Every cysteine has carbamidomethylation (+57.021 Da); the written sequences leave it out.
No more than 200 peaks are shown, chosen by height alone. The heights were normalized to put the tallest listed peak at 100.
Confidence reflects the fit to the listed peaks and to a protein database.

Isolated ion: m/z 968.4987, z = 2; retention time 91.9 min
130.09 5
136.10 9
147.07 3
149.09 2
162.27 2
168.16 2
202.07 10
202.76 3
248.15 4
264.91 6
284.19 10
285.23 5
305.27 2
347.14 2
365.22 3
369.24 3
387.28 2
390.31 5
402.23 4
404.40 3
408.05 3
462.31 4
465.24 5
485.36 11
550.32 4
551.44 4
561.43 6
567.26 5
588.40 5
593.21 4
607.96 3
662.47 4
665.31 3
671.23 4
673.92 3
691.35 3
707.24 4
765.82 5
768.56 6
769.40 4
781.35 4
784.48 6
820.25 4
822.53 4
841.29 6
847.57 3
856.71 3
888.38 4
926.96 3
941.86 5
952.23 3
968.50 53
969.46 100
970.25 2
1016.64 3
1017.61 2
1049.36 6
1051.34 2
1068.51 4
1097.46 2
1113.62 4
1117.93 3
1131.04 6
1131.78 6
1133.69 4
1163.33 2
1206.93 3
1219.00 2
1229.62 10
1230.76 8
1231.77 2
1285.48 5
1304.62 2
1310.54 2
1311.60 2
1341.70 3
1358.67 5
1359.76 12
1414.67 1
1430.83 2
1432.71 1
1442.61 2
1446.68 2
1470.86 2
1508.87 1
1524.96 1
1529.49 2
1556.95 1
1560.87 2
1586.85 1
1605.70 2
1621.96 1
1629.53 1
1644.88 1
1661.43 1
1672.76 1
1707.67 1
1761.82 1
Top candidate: YEDGIEVNQDIVVITTK - near certain, 99%
Mods: none
Monoisotopic mass: 1934.9837 Da
Mass error: -0.4 ppm
Protein match: H/ACA ribonucleoprotein complex subunit DKC1 (dkc1, F1Q749)
Observed mass: 1934.983 Da
Order not shown by the fragments: Y1-E2, V7-N8, I11-V12, I14-T15
Annotation:
| m/z | ion |
|---|---|
| 147.07 | y1 |
| 248.15 | y2 |
| 462.31 | y4 |
| 561.43 | y5 |
| 888.38 | y8 |
| 1016.64 | y9 |
| 1229.62 | y11 |
| 1358.67 | y12 |
| 822.53 | y15^2 |
| 408.05 | b3 |
| 465.24 | b4 |
| 707.24 | b6 |
| 1163.33 | b10 |
| 1341.70 | y12-NH3 |
| 390.31 | b3-H2O |
| 1761.82 | a16 |
| 1230.76 | y11+i |

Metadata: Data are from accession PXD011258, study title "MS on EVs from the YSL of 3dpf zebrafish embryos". Source organism: Danio rerio. The sample: material: extracellular vesicles. Proteins were digested with trypsin. MS/MS on LTQ Orbitrap, fragmentation by HCD. Fragment masses are of low resolution, good to about 0.5 m/z.